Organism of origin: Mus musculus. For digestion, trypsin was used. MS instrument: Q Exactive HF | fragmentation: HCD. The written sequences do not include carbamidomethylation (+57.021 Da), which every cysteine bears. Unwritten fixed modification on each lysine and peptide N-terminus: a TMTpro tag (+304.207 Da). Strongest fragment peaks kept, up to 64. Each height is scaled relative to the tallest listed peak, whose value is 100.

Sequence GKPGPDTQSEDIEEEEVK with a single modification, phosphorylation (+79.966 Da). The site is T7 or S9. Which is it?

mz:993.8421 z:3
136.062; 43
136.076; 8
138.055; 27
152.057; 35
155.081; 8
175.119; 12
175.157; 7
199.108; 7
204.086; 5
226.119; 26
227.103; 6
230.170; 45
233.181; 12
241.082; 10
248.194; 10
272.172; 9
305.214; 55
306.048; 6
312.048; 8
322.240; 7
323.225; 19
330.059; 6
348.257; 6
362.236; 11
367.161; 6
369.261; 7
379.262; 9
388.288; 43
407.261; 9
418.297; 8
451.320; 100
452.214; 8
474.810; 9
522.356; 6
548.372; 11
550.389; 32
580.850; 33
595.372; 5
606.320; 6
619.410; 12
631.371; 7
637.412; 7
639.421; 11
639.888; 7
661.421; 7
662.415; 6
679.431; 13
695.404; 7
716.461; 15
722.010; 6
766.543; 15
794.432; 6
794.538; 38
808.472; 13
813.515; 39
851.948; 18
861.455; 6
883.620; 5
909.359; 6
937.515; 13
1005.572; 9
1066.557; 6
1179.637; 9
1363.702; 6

The site is S9, that is, GKPGPDTQS(+79.97)EDIEEEEVK. Supporting ion data: b7²⁺ at 631.371 and b8²⁺ at 695.404. Fit: S9, not T7.

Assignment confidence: confident, 98%
Identified fragments:
y1	451.320
y2	550.389
y3	679.431
y4	808.472
y5	937.515
y6	1066.557
y7	1179.637
b1	362.236
b2	794.538
b4²⁺	474.810
b6²⁺	580.850
b7²⁺	631.371
b8²⁺	695.404
y3-H2O	661.421
b10-H3PO4²⁺	794.432
b11-H3PO4²⁺	851.948
a2	766.543
int(PGPD)	367.161
cleaved tag	305.214